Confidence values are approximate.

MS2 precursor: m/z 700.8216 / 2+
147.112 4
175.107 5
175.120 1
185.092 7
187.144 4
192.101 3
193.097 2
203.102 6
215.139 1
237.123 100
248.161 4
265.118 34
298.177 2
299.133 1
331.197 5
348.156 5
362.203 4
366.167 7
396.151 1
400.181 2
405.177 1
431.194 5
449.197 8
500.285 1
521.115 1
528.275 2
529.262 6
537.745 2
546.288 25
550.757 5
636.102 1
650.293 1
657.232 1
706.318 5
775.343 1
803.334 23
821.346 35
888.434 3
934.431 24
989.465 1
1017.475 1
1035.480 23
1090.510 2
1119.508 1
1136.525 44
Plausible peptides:
1) TYTTIS(fo)C(cam)PSNTK, 0.90
Molecular formula: C58H93N15O23S
Mass error: -0.2 ppm
Protein match: Uterine Lumin Expressed/locailized (ule-5, Q9XWT3)
Residues: 100-111
Taxon: Caenorhabditis elegans
Residues whose order the peaks leave open: P8-S9
What each peak is: {"237.12": "a2", "1136.53": "y10", "821.35": "y7", "265.12": "b2", "546.29": "y5", "934.43": "y8", "1035.48": "y9", "803.33": "y7-H2O", "449.20": "b4-H2O", "185.09": "internal-PS", "366.17": "b3", "203.10": "internal-TT", "529.26": "y5-NH3", "706.32": "y6", "348.16": "b3-H2O", "175.11": "internal-TT-CO", "362.20": "y3", "248.16": "y2", "187.14": "internal-TI-CO", "147.11": "y1", "400.18": "internal-PSNT", "528.28": "y5-H2O", "299.13": "internal-PSN", "215.14": "internal-TI", "1119.51": "y10-NH3", "650.29": "y11^2", "1017.48": "y9-H2O"}

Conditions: Sampled organism(s): Caenorhabditis elegans. Sample details: material: whole worm lysate, RNA bait pulldown; time: gravid adult; medium: NGM plates with E. coli HB101. Digestion of the proteins employed trypsin. Instrument: Q Exactive. Multiply charged fragments may be listed at their singly charged m/z, since the data were charge-deconvoluted.